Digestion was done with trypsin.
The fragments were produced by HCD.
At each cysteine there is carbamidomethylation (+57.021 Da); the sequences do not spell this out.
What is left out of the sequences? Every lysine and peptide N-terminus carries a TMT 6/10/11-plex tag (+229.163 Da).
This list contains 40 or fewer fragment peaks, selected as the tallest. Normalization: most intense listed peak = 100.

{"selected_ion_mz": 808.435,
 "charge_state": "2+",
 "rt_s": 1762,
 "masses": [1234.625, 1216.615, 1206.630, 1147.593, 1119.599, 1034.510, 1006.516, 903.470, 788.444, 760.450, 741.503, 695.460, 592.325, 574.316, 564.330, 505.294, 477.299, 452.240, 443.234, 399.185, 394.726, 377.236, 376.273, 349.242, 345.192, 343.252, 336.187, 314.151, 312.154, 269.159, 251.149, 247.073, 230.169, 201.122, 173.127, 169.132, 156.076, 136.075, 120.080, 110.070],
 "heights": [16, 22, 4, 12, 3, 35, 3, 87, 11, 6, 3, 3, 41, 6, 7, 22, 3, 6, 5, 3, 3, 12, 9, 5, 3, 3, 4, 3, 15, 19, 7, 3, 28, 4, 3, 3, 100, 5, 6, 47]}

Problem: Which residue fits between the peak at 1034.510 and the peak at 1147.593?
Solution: The match is leucine or isoleucine (L/I): gap 113.083, residue mass 113.084.

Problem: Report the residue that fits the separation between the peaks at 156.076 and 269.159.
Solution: With a residue mass of 113.084, leucine or isoleucine (L/I) matches the gap of 113.083.

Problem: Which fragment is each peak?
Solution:
y1 +H	156.076
y2 +L	269.159
b1 +F	377.236
b2 +Q	505.294
b3 +S	592.325
b5 +PV	788.444
b6 +D	903.470
b7 +M	1034.510
b8 +L	1147.593
b9 +S	1234.625
y2-H2O	251.149
b3-H2O	574.316
b9-H2O	1216.615
a1	349.242
a2	477.299
a3	564.330
a5	760.450
a7	1006.516
a8	1119.599
a9	1206.630
internal LS-CO	173.127
internal LS	201.122
internal DM	247.073
internal PVD	312.154
internal SPVD	399.185
H immonium	110.070
F immonium	120.080
whole tag	230.169

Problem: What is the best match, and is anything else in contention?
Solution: FQSPVDMLSILH
Probability correct: 0.99